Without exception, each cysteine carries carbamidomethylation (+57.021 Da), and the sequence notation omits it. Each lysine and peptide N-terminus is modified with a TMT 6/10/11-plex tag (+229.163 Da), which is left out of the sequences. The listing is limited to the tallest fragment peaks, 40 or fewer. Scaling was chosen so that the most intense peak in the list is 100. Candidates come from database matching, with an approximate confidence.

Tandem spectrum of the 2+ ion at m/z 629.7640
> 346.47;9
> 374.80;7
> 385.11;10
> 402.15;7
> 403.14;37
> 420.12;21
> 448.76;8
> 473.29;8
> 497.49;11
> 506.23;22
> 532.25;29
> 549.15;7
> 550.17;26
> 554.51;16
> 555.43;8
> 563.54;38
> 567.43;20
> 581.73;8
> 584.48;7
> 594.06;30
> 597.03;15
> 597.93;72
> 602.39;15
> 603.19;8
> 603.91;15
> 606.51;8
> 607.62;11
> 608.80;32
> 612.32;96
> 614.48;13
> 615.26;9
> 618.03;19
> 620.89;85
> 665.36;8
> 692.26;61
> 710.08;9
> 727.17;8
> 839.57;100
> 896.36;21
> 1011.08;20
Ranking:
* STNCFGDND | 0.99
Elemental formula: C47[13C]4H76N13[15N]O21S
Monoisotopic mass: 1257.5135 Da
Intensity explained: 29%
Source protein: Inorganic pyrophosphatase 2, mitochondrial (PPA2, Q9H2U2)
Protein positions: 158-166
Measured neutral mass: 1257.513 Da
Specificity: one end was not made by the enzyme
Residues the ladder does not order: S1-N3, D7-D9
Matched peaks:
> 346.47;9 ?
> 374.80;7 ?
> 385.11;10 ?
> 402.15;7 y4-H2O
> 403.14;37 ?
> 420.12;21 y4
> 448.76;8 ?
> 473.29;8 ?
> 497.49;11 ?
> 506.23;22 ?
> 532.25;29 b3
> 549.15;7 y5-H2O
> 550.17;26 y5-NH3
> 554.51;16 ?
> 555.43;8 ?
> 563.54;38 ?
> 567.43;20 ?
> 581.73;8 ?
> 584.48;7 ?
> 594.06;30 ?
> 597.03;15 ?
> 597.93;72 ?
> 602.39;15 ?
> 603.19;8 ?
> 603.91;15 ?
> 606.51;8 ?
> 607.62;11 ?
> 608.80;32 ?
> 612.32;96 ?
> 614.48;13 ?
> 615.26;9 ?
> 618.03;19 ?
> 620.89;85 parent-H2O++
> 665.36;8 ?
> 692.26;61 b4
> 710.08;9 y6-NH3
> 727.17;8 y6
> 839.57;100 ?
> 896.36;21 b6
> 1011.08;20 ?

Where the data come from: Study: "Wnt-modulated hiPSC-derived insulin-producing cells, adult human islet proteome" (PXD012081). Sample organism: Homo sapiens. Experimental condition: run type: fraction series; material: hiPSC-derived pancreatic endocrine cells and adult pancreatic islets (mixed in TMT pool); extract: basic pH reversed-phase peptide fraction. Proteolysis was carried out with trypsin. Spectra were acquired by CID fragmentation; the instrument was Orbitrap Fusion. MS2 resolution: low (0.5 m/z tolerance).